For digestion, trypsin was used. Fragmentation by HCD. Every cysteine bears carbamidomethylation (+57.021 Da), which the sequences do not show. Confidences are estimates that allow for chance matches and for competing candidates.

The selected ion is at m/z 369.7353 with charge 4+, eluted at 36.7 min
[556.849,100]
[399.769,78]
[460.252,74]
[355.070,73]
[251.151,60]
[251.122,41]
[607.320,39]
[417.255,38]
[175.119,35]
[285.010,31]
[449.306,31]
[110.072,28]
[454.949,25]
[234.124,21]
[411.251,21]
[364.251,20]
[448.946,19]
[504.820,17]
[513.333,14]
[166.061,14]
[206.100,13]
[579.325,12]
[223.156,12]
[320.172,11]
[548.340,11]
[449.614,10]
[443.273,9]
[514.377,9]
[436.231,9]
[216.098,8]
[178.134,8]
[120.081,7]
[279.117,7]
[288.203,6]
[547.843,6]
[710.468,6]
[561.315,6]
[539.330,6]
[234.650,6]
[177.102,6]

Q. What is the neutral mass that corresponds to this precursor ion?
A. From (m/z − 1.00728) × 4 we get 1474.912 Da.

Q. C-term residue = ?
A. The residue is arginine (R).

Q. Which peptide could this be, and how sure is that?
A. ILHSQVAGRLIIR
Estimated confidence: high

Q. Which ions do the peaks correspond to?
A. 110.072 [Imm-H], 175.119 [y1], 216.098 [int. SQ], 223.156 [int. LH-CO], 251.151 [int. LH], 288.203 [y2], 364.251 [y6^2], 399.769 [y7^2], 417.255 [y11^3], 449.306 [y8^2], 454.949 [y12^3], 504.820 [y9-NH3^2], 513.333 [y9^2], 547.843 [y10-H2O^2], 548.340 [y10-NH3^2], 556.849 [y10^2], 561.315 [b5-H2O], 579.325 [b5], 710.468 [y6-NH3]

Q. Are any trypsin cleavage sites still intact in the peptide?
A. 1, C-terminal to R9.

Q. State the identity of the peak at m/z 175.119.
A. The ion y1 accounts for m/z 175.119: the last residue (R), charge 1+.

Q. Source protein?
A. Ropporin-1A (ROPN1, Q9HAT0), residues 74 to 86 (not unique: other genes encoding it, 1).